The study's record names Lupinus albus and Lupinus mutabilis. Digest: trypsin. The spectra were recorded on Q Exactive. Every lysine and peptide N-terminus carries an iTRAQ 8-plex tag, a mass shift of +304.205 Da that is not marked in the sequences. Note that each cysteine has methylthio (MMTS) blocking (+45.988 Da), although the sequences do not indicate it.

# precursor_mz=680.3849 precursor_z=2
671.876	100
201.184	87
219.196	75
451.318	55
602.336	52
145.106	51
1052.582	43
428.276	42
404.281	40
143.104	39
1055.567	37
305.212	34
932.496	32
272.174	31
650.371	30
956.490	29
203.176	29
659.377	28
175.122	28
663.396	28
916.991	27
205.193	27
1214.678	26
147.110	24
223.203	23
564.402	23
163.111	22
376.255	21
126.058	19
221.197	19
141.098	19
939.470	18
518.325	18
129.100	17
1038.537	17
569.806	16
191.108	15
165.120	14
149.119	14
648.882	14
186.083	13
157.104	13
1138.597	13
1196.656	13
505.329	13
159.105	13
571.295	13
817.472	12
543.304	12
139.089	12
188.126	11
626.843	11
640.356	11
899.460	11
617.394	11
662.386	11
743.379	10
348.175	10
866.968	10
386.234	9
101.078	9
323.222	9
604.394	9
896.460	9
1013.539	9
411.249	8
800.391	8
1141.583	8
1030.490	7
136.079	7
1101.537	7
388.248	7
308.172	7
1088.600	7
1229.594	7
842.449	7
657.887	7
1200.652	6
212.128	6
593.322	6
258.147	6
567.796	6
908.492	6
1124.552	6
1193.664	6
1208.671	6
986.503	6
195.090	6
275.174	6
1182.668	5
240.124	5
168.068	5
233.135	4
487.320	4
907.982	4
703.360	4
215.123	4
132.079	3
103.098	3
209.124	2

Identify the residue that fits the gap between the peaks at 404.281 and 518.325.
A gap of 114.044 fits asparagine (N), residue mass 114.043.

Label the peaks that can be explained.
175.122 [y1 +R], 272.174 [y2 +P], 428.276 [y3 +R], 543.304 [y4 +D], 743.379 [y6 +AE], 842.449 [y7 +V], 956.490 [y8 +N], 404.281 [b1 +V], 518.325 [b2 +N], 617.394 [b3 +V], 817.472 [b5 +AE], 932.496 [b6 +D], 1088.600 [b7 +R], 593.322 [b8^2 +P], 411.249 [y3-NH3], 939.470 [y8-NH3], 671.876 [precursor-NH3^2], 305.212 [whole tag]

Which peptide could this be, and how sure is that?
1) VNVAEDRPR: 0.99

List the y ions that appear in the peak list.
y1, y2, y3, y4, y6, y7 and y8.

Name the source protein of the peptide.
Putative RNA recognition motif domain-containing protein (Lalb_Chr23g0273421, A0A6A4NJD3, Lupinus albus), residues 341 to 349 (other genes whose proteins hold it: 7).

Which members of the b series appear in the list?
b1, b2, b3, b5, b6, b7 and b8.

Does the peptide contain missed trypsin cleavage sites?
Missed sites: 0.